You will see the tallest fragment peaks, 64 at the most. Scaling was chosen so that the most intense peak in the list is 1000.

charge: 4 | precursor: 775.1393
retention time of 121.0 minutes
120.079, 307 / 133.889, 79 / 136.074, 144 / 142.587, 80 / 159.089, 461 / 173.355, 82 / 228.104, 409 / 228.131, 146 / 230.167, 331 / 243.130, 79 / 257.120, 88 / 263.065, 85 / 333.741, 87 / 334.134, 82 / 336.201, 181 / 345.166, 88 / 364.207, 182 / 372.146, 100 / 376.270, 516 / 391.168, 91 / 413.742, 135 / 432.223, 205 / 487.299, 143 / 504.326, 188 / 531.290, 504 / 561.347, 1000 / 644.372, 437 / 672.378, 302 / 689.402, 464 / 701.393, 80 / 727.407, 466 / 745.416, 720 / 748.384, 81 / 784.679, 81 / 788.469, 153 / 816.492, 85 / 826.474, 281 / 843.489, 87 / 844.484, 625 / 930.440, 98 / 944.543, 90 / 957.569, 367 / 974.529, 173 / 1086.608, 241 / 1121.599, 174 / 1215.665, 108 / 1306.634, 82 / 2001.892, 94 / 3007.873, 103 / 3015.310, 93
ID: (tmt)-SDVITVLEQQDM(ox)WWFGEVQGQK(tmt) (firm, 99%)
Elemental formula: C134[13C]8H215N31[15N]2O42S | Mass error: -11.3 ppm | Intensity explained: 78% | Protein match: Intersectin-1 (Itsn1, Q9Z0R4) | Organism: Mus musculus | Measured neutral mass: 3096.528 Da | Residues the ladder does not order: S1-D2, Q9-W14, G16-E17
Ion assignments: 376.270 y1 | 504.326 y2 | 561.347 y3 | 689.402 y4 | 788.469 y5 | 974.529 y7 | 1121.599 y8 | 432.223 b2 | 531.290 b3 | 644.372 b4 | 745.416 b5 | 844.484 b6 | 957.569 b7 | 1086.608 b8 | 487.299 y2-NH3 | 672.378 y4-NH3 | 727.407 b5-H2O | 826.474 b6-H2O | 816.492 a6 | 228.131 VQ internal | 243.130 LE internal | 257.120 QQ internal | 263.065 DM(ox) internal | 334.134 FGE internal | 372.146 QQD internal | 391.168 WFG internal | 120.079 immonium F | 159.089 immonium W | 230.167 cleaved tag

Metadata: Origin (species): Mus musculus. Digestion was done with trypsin. Run on Orbitrap Exploris 240, fragmented with HCD.